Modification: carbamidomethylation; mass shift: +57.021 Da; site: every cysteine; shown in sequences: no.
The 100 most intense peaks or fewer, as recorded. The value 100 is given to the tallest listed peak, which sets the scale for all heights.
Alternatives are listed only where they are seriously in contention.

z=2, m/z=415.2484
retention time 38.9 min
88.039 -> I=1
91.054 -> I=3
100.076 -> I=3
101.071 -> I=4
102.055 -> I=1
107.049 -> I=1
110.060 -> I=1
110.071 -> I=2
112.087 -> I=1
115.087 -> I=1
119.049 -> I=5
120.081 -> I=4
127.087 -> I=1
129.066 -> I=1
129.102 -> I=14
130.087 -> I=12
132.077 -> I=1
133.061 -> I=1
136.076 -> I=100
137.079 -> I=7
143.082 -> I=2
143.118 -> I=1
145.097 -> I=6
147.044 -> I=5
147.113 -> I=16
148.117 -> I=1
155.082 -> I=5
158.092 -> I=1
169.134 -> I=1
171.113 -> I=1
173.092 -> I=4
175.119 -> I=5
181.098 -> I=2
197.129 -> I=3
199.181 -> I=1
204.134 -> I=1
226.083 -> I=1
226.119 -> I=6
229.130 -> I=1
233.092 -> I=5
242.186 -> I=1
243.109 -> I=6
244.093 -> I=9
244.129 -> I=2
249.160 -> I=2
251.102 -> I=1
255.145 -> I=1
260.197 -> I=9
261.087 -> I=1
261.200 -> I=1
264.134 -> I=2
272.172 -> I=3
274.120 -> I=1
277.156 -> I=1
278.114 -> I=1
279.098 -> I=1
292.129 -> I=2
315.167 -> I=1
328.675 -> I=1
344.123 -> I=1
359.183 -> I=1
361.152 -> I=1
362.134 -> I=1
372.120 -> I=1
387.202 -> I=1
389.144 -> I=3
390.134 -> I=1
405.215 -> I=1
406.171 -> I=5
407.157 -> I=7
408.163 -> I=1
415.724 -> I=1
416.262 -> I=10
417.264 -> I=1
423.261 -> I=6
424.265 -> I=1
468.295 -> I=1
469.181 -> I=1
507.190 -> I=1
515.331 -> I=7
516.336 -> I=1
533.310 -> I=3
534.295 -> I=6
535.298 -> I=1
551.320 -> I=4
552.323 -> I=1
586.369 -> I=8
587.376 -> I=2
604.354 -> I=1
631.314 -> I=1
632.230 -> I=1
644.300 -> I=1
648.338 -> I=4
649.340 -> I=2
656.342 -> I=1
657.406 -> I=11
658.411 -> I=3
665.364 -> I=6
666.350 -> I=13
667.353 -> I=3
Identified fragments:
175.119	y1 +R
515.331	y5
586.369	y6 +A
657.406	y7 +A
173.092	b2 +AT
244.129	b3 +A
315.167	b4 +A
158.092	y1-NH3
229.130	y2-NH3
155.082	b2-H2O
226.119	b3-H2O
145.097	a2
112.087	immonium R-NH3
516.336	y5 isotope
587.376	y6 isotope
658.411	y7 isotope
Top candidate: ATAAVGLAR
Assignment confidence: 0.99
Next best: none
Modified residues: none | Calculated mass: 828.4818 Da | Mass error: +0.6 ppm | Explained intensity: 16% | From protein: Very long-chain specific acyl-CoA dehydrogenase, mitochondrial (A0A8R2LU12) | Position in protein: 480-488 | Taxon: Bombyx mori | Neutral mass: 828.482 Da | Residues the ladder does not order: A1-T2, V5-A8

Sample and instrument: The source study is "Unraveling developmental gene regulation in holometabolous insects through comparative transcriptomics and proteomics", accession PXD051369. Sample origin: Bombyx mori. Experimental condition: material: whole animal; time: pupa, day 3 post-pupation; stage: pupa. enzyme=trypsin. Recorded with HCD fragmentation (instrument: Orbitrap Exploris 480).